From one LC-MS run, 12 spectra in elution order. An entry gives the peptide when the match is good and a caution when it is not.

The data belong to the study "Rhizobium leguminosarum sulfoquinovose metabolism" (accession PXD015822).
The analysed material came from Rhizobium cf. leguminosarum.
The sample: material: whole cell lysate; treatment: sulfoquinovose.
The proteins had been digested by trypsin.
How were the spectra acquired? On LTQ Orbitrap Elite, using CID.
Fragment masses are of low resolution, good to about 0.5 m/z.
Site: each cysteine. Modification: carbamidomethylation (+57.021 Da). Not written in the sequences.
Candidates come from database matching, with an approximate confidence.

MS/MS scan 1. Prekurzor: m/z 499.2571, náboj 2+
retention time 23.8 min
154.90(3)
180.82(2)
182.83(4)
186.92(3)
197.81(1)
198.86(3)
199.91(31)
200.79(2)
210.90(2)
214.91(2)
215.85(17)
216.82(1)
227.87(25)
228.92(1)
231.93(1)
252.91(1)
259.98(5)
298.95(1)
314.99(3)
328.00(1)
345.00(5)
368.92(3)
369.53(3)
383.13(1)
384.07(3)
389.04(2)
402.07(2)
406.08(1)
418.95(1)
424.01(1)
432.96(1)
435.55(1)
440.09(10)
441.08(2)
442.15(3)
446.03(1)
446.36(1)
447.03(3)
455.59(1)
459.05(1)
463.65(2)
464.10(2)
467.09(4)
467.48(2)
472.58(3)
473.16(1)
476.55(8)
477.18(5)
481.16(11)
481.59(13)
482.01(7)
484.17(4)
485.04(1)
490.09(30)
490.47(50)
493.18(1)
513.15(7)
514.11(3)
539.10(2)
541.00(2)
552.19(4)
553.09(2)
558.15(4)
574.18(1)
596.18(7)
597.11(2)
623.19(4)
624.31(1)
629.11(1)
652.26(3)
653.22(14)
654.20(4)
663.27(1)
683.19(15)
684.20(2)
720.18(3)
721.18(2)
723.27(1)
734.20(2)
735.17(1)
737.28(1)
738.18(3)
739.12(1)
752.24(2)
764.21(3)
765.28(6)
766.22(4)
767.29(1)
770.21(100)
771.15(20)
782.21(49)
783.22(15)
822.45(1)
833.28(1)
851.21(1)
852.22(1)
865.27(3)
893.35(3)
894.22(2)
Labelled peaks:
368.92: y3+
440.09: y4+
539.10: y5+
596.18: y6+
683.19: y7+
770.21: y8+
227.87: b2+
314.99: b3+
558.15: b6+
766.22: b8+
214.91: y2-NH3+
384.07: b4-H2O+
199.91: a2+
490.47: prec-H2O++
597.11: y6+ iso1
684.20: y7+ iso1
767.29: b8+ iso1
771.15: y8+ iso1
Proposed peptide: NISSGVAHVN
Match confidence: confident, 99%
Other candidates: none found
Calculated monoisotopic mass: 996.4989 Da
Neutral mass: 996.500 Da
Specificity: one end was not made by the enzyme
Residues the ladder does not order: N1-I2, V9-N10

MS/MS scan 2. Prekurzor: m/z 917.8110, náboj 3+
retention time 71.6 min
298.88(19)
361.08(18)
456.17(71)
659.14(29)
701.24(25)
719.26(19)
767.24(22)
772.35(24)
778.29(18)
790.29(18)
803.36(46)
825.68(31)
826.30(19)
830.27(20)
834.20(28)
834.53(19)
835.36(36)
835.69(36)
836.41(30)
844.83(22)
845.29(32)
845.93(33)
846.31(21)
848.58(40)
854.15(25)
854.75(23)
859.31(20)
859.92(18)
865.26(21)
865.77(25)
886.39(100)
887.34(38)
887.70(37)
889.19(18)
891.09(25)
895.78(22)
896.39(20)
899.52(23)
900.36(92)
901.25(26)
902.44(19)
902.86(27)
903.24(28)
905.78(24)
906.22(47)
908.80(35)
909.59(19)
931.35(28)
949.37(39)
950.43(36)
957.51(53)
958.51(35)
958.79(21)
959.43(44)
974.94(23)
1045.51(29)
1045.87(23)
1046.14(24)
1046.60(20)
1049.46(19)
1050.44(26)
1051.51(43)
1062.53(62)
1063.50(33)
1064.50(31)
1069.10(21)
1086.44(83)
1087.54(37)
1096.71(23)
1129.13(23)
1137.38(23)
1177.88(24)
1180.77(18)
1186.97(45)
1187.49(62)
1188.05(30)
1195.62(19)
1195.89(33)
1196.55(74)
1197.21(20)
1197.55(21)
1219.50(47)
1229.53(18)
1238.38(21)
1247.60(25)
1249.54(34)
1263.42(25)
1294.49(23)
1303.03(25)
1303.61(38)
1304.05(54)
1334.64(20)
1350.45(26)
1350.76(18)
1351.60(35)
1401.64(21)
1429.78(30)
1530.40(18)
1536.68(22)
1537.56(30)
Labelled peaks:
361.08: y3+
719.26: y7+
834.53: y8+
1062.53: y10+
974.94: y20++
1045.87: y22++
931.35: b9+
767.24: b16++
845.29: b18++
902.86: b19++
959.43: b20++
1195.89: b25++
803.36: b8+ or y16++
1063.50: y10+ iso1
Proposed peptide: KINAAYAAQGGTISADGVDIDGTTVTLK picked at isotope +1
Match confidence: leaning, 80%
Other candidates: none found
Neutral mass: 2750.411 Da (M+1 peak)

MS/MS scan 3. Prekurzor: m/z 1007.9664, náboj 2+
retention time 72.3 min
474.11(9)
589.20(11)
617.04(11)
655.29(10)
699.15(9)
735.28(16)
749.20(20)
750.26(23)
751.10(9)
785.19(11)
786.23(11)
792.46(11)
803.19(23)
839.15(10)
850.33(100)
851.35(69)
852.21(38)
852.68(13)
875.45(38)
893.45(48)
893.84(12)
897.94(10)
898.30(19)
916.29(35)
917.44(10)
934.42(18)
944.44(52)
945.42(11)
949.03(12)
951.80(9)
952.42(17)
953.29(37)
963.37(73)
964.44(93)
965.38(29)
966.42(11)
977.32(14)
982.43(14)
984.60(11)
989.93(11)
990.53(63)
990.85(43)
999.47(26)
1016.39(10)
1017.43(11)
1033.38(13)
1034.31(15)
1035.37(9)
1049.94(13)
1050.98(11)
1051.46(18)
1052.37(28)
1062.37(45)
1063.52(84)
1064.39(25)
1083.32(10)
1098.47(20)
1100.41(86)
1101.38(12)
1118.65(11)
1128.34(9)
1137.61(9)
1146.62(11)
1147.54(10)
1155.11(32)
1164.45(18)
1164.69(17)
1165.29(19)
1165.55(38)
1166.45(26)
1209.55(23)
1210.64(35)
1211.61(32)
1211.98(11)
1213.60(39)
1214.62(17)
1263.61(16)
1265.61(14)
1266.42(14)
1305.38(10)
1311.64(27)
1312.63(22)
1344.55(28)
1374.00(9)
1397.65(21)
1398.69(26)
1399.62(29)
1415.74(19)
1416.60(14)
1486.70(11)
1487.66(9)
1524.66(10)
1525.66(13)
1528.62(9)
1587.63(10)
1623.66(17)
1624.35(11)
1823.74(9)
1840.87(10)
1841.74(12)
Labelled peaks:
474.11: y4+
589.20: y5+
749.20: y6+
850.33: y7+
963.37: y8+
1062.37: y9+
1209.55: y10+
1397.65: y12+
617.04: b5+
952.42: b8+
1051.46: b9+
1164.45: b10+
1265.61: b11+
934.42: b8-H2O+
1033.38: b9-H2O+
851.35: y7+ iso1
Proposed peptide: IVDCESTFVITCDEGLR picked at isotope +1
Match confidence: fairly confident, 90%
Other candidates: none found
Calculated monoisotopic mass: 2012.9183 Da
Neutral mass: 2013.918 Da (M+1 peak)
Residues the ladder does not order: I1-E5, S6-T7, E14-R17

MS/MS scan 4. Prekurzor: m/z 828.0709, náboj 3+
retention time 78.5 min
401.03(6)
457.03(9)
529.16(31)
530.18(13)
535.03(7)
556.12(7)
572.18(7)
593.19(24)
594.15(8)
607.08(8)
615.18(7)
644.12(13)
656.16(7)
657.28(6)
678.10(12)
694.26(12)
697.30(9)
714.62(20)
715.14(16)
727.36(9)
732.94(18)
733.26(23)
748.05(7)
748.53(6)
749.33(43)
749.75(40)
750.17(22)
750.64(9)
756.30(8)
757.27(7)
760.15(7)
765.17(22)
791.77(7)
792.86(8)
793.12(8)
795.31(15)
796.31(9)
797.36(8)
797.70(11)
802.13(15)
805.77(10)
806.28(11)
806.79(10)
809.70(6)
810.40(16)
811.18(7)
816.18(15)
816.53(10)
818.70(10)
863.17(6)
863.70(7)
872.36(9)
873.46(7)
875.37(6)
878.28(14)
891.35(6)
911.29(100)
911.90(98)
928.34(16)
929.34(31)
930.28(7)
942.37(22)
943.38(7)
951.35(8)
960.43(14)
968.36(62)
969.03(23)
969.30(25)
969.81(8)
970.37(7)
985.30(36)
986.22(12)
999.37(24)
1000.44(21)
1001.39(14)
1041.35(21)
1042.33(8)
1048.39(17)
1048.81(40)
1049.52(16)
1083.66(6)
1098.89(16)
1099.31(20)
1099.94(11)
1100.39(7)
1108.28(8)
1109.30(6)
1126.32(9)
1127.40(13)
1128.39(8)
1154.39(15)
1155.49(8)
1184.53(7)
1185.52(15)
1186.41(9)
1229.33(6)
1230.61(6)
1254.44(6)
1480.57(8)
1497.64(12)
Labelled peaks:
593.19: y5+
694.26: y6+
795.31: y7+
942.37: y8+
1041.35: y9+
1497.64: y13+
749.33: y13++
806.28: y14++
863.17: y15++
911.29: y16++
968.36: y17++
1048.81: y18++
1099.31: y19++
872.36: b8+
985.30: b9+
1154.39: b21++
529.16: b5-H2O+
644.12: b6-NH3+
530.18: b5-H2O+ iso1
594.15: y5+ iso1
796.31: y7+ iso1
943.38: y8+ iso1
986.22: b9+ iso1
1042.33: y9+ iso1
Proposed peptide: N(deam)GITCNPNIPTEEVFTTPHALR
Match confidence: leaning, 65%
Other candidates: NGITCN(deam)PNIPTEEVFTTPHALR - doubtful, 10%; NGITCNPN(deam)IPTEEVFTTPHALR - doubtful, 10%
Neutral mass: 2481.191 Da

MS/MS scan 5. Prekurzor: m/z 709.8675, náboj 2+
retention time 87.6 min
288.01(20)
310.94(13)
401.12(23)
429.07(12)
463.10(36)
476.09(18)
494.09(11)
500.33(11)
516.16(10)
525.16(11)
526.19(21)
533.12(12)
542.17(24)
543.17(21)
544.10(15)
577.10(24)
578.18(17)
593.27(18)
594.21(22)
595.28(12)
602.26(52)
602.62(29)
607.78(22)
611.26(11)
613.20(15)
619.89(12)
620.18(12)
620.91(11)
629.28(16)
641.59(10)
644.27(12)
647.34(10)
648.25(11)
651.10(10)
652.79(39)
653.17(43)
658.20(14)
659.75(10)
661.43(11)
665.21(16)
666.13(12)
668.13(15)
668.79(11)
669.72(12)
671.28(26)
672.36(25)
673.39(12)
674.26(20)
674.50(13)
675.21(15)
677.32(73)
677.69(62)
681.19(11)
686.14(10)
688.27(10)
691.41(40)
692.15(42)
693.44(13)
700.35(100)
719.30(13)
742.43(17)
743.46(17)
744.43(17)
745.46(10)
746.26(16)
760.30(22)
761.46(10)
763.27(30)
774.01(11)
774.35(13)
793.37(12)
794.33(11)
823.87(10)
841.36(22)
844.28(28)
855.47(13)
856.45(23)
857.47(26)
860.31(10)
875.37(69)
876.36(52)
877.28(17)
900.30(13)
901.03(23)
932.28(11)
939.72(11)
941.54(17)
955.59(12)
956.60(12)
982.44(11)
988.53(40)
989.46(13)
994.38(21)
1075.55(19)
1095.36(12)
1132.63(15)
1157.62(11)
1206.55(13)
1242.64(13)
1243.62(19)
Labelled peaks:
288.01: y2+
401.12: y3+
500.33: y4+
629.28: y5+
760.30: y6+
875.37: y7+
988.53: y8+
1075.55: y9+
1132.63: y10+
602.26: y11++
658.20: b7+
1243.62: b12+
525.16: b6-H2O+
900.30: b9-H2O+
700.35: prec-H2O++
761.46: y6+ iso1
989.46: y8+ iso1
Proposed peptide: VDAGSIDMEVLLR picked at isotope +1
Match confidence: fairly confident, 90%
Other candidates: none found
Calculated monoisotopic mass: 1416.7283 Da
Neutral mass: 1417.720 Da (M+1 peak)
Residues the ladder does not order: V1-D2

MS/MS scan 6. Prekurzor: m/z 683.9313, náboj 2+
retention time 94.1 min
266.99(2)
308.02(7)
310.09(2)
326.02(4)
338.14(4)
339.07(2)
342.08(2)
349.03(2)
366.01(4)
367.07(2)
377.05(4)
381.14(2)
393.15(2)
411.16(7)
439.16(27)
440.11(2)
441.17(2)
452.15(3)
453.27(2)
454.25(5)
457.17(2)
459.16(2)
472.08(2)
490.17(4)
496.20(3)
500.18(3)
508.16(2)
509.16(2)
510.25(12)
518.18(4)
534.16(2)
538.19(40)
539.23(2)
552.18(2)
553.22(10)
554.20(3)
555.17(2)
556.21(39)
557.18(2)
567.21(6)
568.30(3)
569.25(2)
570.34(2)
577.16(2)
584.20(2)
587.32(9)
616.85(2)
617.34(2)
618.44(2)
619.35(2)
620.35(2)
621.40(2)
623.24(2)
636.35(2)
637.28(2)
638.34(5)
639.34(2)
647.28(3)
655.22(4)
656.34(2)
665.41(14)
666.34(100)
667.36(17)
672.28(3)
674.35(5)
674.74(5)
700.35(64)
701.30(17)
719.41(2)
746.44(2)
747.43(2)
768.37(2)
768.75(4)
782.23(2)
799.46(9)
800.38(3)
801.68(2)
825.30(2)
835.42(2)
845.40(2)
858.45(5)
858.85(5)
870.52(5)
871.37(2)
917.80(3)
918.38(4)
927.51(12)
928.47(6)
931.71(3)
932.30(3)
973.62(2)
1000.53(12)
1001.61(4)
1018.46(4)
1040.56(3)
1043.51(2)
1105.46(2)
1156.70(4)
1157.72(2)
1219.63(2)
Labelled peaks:
393.15: y3+
700.35: y6+
799.46: y7+
870.52: y8+
927.51: y9+
1040.56: y10+
439.16: b4+
496.20: b5+
567.21: b6+
666.34: b7+
440.11: b4+ iso1
568.30: b6+ iso1
667.36: b7+ iso1
701.30: y6+ iso1
800.38: y7+ iso1
871.37: y8+ iso1
928.47: y9+ iso1
Proposed peptide: LVIIGAVPPIM(ox)VK picked at isotope +1
Match confidence: tentative, 50%
Other candidates: LVIIGAVPPLM(ox)VK picked at isotope +1 - tentative, 50%
Neutral mass: 1365.848 Da (M+1 peak)

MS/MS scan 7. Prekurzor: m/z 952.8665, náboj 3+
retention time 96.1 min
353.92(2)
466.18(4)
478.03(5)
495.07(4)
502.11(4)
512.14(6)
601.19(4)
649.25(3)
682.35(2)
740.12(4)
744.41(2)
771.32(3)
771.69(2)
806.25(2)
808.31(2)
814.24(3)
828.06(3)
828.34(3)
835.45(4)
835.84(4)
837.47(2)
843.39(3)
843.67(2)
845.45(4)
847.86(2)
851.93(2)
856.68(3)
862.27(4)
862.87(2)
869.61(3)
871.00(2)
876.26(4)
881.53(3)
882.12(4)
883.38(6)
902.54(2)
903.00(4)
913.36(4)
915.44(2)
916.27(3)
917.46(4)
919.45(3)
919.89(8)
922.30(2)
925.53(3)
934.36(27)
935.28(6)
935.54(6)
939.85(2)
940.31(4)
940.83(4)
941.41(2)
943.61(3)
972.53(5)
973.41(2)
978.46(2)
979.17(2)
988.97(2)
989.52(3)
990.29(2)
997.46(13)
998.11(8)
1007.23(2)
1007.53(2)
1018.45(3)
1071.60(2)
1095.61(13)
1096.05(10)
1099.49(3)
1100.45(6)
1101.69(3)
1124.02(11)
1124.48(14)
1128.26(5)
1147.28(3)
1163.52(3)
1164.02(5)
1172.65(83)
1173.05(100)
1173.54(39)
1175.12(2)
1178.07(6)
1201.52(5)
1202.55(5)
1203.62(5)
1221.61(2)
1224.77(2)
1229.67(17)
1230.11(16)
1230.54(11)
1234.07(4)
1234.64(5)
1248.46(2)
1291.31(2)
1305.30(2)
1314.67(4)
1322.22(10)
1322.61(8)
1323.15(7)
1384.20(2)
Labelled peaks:
843.39: y7+
972.53: y8+
1100.45: y9+
1201.52: y10+
1314.67: y11+
997.46: y17++
1095.61: y19++
1124.48: y20++
1173.05: y21++
1229.67: y22++
1322.22: y24++
512.14: b5+
1018.45: b10+
919.89: y16++ or y25+++
973.41: y8+ iso1
Proposed peptide: VLGQNPGPVRPPLTDLTQEELVLLEK picked at isotope +1
Match confidence: confident, 99%
Other candidates: none found
Calculated monoisotopic mass: 2854.5804 Da
Neutral mass: 2855.578 Da (M+1 peak)
Residues the ladder does not order: V1-L2, G3-Q4, P8-V9, P11-D15, E20-K26

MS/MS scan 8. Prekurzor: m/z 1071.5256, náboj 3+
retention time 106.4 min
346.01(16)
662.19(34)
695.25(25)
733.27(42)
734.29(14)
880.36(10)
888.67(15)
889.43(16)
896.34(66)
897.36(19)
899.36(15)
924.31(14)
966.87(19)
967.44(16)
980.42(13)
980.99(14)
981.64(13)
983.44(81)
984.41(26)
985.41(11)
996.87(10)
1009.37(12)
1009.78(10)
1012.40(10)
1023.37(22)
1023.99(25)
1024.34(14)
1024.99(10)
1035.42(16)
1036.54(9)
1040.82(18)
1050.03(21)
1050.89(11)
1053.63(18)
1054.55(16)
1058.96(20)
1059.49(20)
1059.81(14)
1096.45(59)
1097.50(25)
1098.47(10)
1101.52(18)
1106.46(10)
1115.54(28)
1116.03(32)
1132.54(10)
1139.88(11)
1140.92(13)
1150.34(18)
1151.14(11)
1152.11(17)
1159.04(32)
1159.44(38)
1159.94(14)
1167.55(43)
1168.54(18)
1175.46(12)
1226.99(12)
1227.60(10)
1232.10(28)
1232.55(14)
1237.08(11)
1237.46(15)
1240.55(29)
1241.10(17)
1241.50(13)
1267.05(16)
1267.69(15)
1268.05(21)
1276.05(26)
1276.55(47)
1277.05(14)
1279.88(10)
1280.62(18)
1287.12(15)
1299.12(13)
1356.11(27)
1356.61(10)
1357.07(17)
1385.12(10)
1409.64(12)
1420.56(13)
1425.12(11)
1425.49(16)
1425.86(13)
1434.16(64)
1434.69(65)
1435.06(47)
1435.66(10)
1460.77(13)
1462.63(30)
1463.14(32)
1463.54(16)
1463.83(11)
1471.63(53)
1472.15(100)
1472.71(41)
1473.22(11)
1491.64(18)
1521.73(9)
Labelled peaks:
346.01: y4+
662.19: y7+
733.27: y8+
896.34: y9+
983.44: y10+
1096.45: y11+
1167.55: y12+
1280.62: y13+
1409.64: y14+
1152.11: y23++
1237.08: y25++
1287.12: y26++
1472.15: y29++
1521.73: y30++
1175.46: b12+
966.87: b20++
1023.99: b21++
1058.96: b22++
1116.03: b23++
1159.44: b24++
1240.55: b25++
1276.55: b26++
1356.11: b27++
1385.12: b28++
1434.69: b29++
1463.14: b30++
1491.64: b31++
734.29: y8+ iso1
897.36: y9+ iso1
984.41: y10+ iso1
1097.50: y11+ iso1
1168.54: y12+ iso1
Proposed peptide: GGGVPCLVAVHQNASGN(deam)ALELALSYACGVGGGR
Match confidence: tentative, 55%
Other candidates: GGGVPCLVAVHQN(deam)ASGNALELALSYACGVGGGR - tentative, 40%
Neutral mass: 3211.555 Da

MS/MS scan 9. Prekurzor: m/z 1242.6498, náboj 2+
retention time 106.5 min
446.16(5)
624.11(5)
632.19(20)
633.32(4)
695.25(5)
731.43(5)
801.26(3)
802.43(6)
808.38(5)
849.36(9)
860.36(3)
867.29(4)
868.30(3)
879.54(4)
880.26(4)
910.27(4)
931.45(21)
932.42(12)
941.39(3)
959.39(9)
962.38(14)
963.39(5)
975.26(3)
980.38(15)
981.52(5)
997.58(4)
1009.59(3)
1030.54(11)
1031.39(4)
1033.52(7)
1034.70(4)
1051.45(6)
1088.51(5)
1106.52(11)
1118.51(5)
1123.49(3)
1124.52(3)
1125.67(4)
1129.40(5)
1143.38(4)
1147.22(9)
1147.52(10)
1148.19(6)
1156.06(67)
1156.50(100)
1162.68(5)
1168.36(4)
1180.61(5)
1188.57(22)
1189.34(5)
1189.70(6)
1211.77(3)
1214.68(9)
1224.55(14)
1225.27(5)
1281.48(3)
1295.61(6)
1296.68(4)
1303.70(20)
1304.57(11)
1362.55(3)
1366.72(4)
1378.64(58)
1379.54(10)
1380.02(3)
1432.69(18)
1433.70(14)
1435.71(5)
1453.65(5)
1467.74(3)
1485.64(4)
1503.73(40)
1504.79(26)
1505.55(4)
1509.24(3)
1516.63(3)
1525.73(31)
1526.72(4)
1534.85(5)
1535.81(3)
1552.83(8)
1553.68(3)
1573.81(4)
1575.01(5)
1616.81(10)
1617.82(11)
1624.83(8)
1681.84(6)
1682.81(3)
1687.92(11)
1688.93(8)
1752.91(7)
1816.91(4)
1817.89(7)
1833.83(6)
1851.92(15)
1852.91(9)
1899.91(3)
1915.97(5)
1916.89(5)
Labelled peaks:
446.16: y4+
632.19: y6+
731.43: y7+
802.43: y8+
931.45: y9+
1030.54: y10+
1188.57: y12+
1303.70: y13+
1432.69: y14+
1503.73: y15+
1616.81: y16+
1687.92: y17+
1816.91: y18+
1915.97: y19+
1156.50: y23++
867.29: b9+
980.38: b10+
1051.45: b11+
1180.61: b12+
1295.61: b13+
1453.65: b15+
1552.83: b16+
1681.84: b17+
1752.91: b18+
1851.92: b19+
1485.64: y15-H2O+
1147.22: y23-H2O++
849.36: b9-H2O+
962.38: b10-H2O+
1033.52: b11-H2O+
1162.68: b12-H2O+
1435.71: b15-H2O+
1534.85: b16-H2O+
1833.83: b19-H2O+
633.32: y6+ iso1
932.42: y9+ iso1
981.52: b10+ iso1
1031.39: y10+ iso1
1034.70: b11-H2O+ iso1
1296.68: b13+ iso1
1304.57: y13+ iso1
1433.70: y14+ iso1
1504.79: y15+ iso1
1553.68: b16+ iso1
1617.82: y16+ iso1
1682.81: b17+ iso1
1688.93: y17+ iso1
1852.91: b19+ iso1
1916.89: y19+ iso1
Proposed peptide: TAPGLQVEAIAEDGTVEAVSVIDAK picked at isotope +1
Match confidence: confident, 99%
Other candidates: none found
Calculated monoisotopic mass: 2482.2803 Da
Neutral mass: 2483.285 Da (M+1 peak)
Residues the ladder does not order: T1-A2, P3-Q6, G14-T15, S20-V21, I22-K25

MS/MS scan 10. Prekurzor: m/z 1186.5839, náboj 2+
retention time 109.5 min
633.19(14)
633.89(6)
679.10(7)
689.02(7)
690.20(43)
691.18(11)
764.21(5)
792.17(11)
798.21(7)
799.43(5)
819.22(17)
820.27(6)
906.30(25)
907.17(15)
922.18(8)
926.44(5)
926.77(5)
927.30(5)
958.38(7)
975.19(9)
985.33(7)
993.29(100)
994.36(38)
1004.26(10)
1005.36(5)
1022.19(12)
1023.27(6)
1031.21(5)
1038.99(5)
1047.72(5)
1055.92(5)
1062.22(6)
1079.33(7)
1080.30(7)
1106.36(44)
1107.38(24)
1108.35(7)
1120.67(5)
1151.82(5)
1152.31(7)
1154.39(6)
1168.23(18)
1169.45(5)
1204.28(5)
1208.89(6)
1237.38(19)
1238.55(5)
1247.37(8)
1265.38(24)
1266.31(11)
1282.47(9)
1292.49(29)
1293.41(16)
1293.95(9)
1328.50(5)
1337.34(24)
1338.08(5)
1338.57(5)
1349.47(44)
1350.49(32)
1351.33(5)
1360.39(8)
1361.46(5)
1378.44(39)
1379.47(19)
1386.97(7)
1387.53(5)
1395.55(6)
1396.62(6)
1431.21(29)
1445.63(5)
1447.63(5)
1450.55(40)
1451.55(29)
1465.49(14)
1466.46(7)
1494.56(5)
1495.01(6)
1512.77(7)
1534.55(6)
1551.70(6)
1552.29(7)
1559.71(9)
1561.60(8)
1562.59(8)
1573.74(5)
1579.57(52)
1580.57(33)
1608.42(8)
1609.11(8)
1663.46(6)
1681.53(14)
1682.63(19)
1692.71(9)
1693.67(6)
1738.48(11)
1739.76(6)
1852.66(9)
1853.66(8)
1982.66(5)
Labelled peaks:
633.19: y5+
690.20: y6+
819.22: y7+
906.30: y8+
993.29: y9+
1106.36: y10+
1292.49: y11+
1349.47: y12+
1450.55: y13+
1579.57: y14+
1692.71: y15+
1852.66: y16+
926.77: y16++
679.10: b5+
792.17: b6+
1022.19: b8+
1079.33: b9+
1265.38: b10+
1378.44: b11+
1465.49: b12+
1681.53: b14+
1738.48: b15+
1982.66: b17+
1561.60: y14-H2O+
1004.26: b8-H2O+
1247.37: b10-H2O+
1360.39: b11-H2O+
1447.63: b12-H2O+
1534.55: b13-H2O+
764.21: a6+
1237.38: a10+
691.18: y6+ iso1
820.27: y7+ iso1
907.17: y8+ iso1
994.36: y9+ iso1
1005.36: b8-H2O+ iso1
1023.27: b8+ iso1
1107.38: y10+ iso1
1266.31: b10+ iso1
1293.41: y11+ iso1
1350.49: y12+ iso1
1361.46: b11-H2O+ iso1
1379.47: b11+ iso1
1451.55: y13+ iso1
1466.46: b12+ iso1
1580.57: y14+ iso1
1693.67: y15+ iso1
1853.66: y16+ iso1
Proposed peptide: YLLECIETGWISSEGPFITR picked at isotope +1
Match confidence: confident, 99%
Other candidates: none found
Calculated monoisotopic mass: 2370.1566 Da
Neutral mass: 2371.153 Da (M+1 peak)
Residues the ladder does not order: Y1-E4, P16-F17, I18-R20

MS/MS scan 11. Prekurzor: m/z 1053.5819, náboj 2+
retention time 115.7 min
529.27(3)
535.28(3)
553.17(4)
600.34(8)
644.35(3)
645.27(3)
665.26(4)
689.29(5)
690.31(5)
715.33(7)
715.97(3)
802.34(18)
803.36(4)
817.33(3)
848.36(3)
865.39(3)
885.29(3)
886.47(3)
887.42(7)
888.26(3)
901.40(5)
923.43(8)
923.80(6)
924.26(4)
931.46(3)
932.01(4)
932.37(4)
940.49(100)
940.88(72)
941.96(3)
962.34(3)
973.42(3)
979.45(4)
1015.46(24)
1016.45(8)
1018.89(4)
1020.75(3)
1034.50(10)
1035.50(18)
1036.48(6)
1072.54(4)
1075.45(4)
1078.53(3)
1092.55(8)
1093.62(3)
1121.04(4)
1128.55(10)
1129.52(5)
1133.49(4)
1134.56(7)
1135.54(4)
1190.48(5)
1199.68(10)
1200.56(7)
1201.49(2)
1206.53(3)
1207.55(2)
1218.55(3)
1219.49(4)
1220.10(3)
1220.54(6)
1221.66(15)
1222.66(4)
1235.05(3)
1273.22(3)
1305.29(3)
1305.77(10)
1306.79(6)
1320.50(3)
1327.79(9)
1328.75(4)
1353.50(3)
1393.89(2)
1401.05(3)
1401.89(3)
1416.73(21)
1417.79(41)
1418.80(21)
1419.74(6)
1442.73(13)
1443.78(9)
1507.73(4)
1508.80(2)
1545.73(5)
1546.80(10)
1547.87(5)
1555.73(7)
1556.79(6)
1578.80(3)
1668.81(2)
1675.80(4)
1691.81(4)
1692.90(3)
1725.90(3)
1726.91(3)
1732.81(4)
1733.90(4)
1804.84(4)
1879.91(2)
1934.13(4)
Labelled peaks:
644.35: y6+
715.33: y7+
887.42: y9+
1034.50: y10+
1133.49: y11+
1220.54: y12+
1416.73: y14+
1545.73: y15+
689.29: b6+
885.29: b8+
1218.55: b11+
888.26: y9+ iso1
Proposed peptide: FLLGEEPVSVFATAAVLVDK picked at isotope +1
Match confidence: fairly confident, 90%
Other candidates: none found
Calculated monoisotopic mass: 2104.1456 Da
Neutral mass: 2105.149 Da (M+1 peak)
Residues the ladder does not order: F1-E5, P7-V8, A12-T13, A15-K20

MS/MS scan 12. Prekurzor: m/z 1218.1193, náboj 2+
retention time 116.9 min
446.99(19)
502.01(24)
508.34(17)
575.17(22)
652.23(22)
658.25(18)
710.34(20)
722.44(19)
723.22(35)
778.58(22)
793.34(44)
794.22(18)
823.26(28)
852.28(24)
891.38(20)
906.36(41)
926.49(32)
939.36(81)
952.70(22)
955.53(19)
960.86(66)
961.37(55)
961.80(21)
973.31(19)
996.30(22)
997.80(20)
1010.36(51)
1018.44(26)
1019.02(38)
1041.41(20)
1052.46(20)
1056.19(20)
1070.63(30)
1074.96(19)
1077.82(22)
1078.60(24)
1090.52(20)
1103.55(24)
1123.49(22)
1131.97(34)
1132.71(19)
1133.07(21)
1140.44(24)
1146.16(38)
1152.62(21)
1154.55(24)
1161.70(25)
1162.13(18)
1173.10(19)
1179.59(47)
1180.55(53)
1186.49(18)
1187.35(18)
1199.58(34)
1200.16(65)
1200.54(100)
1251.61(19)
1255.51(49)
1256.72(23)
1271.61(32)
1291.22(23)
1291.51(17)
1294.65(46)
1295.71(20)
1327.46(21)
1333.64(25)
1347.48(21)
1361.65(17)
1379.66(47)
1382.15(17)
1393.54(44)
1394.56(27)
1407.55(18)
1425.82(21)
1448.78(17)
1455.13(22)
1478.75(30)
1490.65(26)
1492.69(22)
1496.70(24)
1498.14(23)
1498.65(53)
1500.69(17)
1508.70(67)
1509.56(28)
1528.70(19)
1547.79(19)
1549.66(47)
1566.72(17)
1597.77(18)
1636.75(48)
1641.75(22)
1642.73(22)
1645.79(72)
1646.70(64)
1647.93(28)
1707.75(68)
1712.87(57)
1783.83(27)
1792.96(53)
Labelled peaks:
575.17: y5+
722.44: y6+
793.34: y7+
906.36: y8+
1179.59: y11+
1294.65: y12+
1393.54: y13+
1508.70: y14+
1645.79: y15+
1792.96: y16+
960.86: y18++
1018.44: y19++
1074.96: y20++
926.49: b9+
1041.41: b10+
1140.44: b11+
1255.51: b12+
1528.70: b15+
1641.75: b16+
1712.87: b17+
1490.65: y14-H2O+
1500.69: a15+
794.22: y7+ iso1
1295.71: y12+ iso1
1394.56: y13+ iso1
1509.56: y14+ iso1
1642.73: b16+ iso1
1646.70: y15+ iso1
Proposed peptide: ATLIDGAFHDVDSSVLAFEIASR picked at isotope +1
Match confidence: confident, 99%
Other candidates: none found
Calculated monoisotopic mass: 2433.2176 Da
Neutral mass: 2434.224 Da (M+1 peak)
Residues the ladder does not order: A1-L3, G6-A7, S13-V15, E19-R23